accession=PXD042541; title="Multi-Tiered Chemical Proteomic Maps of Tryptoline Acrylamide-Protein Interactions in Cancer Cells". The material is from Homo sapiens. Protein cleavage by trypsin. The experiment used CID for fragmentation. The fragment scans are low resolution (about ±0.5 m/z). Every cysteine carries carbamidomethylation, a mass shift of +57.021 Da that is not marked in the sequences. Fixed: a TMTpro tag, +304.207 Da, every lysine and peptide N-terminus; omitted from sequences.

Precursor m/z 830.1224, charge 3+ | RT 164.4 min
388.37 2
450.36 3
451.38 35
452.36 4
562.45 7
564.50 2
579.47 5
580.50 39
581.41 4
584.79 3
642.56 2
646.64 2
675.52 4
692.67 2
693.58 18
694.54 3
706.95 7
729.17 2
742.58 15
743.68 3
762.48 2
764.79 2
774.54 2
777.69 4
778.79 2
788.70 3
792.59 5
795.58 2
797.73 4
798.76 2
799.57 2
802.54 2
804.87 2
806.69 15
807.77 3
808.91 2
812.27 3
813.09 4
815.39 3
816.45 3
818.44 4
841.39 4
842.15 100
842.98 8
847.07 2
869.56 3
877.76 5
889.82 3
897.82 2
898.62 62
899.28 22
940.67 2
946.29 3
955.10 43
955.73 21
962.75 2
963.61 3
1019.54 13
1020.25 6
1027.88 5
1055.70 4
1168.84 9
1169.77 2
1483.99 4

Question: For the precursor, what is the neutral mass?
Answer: A neutral mass of 2487.345 Da follows from (m/z − 1.00728) × 3.

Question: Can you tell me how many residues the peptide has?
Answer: Peptide length = 16 residues.

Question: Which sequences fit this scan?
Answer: VMLEYDIDEAQALLEK [confident]

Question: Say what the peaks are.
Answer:
ion	m/z
y1	451.38
y1 isotope	452.36
y2	580.50
y2 isotope	581.41
b8++	642.56
y3	693.58
y3 isotope	694.54
b10++	742.58
b4	777.69
b4 isotope	778.79
y4-H2O	788.70
y4	806.69
y4 isotope	807.77
b12++	842.15
y5	877.76
b13++	898.62
b5	940.67
b14++	955.10
b15++	1019.54
b6	1055.70
b7	1168.84
b7 isotope	1169.77
b10	1483.99

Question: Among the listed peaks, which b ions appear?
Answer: b4, b5, b6, b7, b8, b10, b12, b13, b14 and b15.

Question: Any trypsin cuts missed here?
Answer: No, none.

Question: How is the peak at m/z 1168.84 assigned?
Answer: The peak at m/z 1168.84 comes from b7, that is, the first 7 residues (VMLEYDI), charge 1+.

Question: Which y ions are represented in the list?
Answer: y1, y2, y3, y4 and y5.